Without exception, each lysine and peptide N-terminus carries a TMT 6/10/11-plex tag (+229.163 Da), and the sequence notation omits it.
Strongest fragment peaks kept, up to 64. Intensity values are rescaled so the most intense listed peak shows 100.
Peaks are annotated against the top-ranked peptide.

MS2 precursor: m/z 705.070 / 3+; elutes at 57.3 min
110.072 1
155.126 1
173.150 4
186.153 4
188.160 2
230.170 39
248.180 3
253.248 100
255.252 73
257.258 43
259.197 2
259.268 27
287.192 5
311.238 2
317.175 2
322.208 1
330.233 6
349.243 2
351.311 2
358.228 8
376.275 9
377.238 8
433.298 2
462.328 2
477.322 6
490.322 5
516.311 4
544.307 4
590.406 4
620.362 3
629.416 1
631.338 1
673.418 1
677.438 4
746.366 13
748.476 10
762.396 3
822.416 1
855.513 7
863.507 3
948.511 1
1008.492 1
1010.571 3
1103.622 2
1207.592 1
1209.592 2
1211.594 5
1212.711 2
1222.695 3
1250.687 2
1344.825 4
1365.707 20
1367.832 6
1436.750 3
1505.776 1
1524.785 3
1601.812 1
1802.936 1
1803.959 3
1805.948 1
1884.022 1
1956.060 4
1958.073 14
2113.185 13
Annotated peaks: 376.275 -> y1, 477.322 -> y2, 590.406 -> y3, 677.438 -> y4, 748.476 -> y5, 863.507 -> y6, 1010.571 -> y7, 1367.832 -> y8, 287.192 -> b1, 358.228 -> b2, 544.307 -> b3, 631.338 -> b4, 746.366 -> b5, 1103.622 -> b6, 1250.687 -> b7, 1365.707 -> b8, 1436.750 -> b9, 762.396 -> b10++, 1505.776 -> b10-H2O, 259.197 -> a1, 330.233 -> a2, 516.311 -> a3, 1222.695 -> a7, 2113.185 -> parent, 620.362 -> int. DKF, 230.170 -> tag ion
Peptide candidates:
  GAWSDKFDASLTK, firm, 99%
Modified residues: only the fixed ones
Molecular formula: C88[13C]12H156N19[15N]3O27
Bond coverage: 12 of 12
Protein's organism: Pisum sativum
Precursor neutral mass: 2112.188 Da
Stretches of unproven order: none

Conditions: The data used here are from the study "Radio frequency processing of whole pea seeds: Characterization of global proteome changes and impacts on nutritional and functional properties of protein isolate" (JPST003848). The biological source of the sample is Lathyrus oleraceus subsp. oleraceus. The sample: material: seed protein isolate. Digestion of the proteins employed trypsin. Acquired on Q Exactive.